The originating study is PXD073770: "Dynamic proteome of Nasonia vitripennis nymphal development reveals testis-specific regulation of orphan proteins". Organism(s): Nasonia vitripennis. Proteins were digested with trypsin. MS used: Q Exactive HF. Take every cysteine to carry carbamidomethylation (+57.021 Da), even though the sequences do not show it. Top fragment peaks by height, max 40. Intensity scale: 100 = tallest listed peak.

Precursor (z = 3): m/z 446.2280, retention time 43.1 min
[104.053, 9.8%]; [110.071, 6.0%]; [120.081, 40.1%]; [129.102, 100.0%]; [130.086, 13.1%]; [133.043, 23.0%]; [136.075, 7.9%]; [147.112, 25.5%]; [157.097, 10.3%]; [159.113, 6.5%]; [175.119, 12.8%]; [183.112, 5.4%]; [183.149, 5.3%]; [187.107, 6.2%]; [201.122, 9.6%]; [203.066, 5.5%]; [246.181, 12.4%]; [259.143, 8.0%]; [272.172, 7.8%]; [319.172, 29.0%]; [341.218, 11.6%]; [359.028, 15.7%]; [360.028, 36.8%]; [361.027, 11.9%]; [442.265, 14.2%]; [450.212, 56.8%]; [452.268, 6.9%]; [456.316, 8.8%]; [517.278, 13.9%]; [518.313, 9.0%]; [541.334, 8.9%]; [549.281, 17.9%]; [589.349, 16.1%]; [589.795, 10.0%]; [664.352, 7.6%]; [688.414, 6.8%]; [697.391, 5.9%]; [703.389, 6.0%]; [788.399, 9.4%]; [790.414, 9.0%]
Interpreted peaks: 104.053: imm(M), 133.043: imm(C(cam)), 175.119: y1, 319.172: y3, 442.265: b4, 450.212: y4, 541.334: b5, 549.281: y5, 788.399: b7
Top hit: KVDVVSCVMGSR, 0.99
Modified residues: only the fixed ones | Error: -1.3 ppm | Protein: Gamma-interferon inducible lysosomal thiol reductase (100117923, A0A7M7LLQ4) | Residues: 117-128 | Species: Nasonia vitripennis | Neutral mass: 1335.662 Da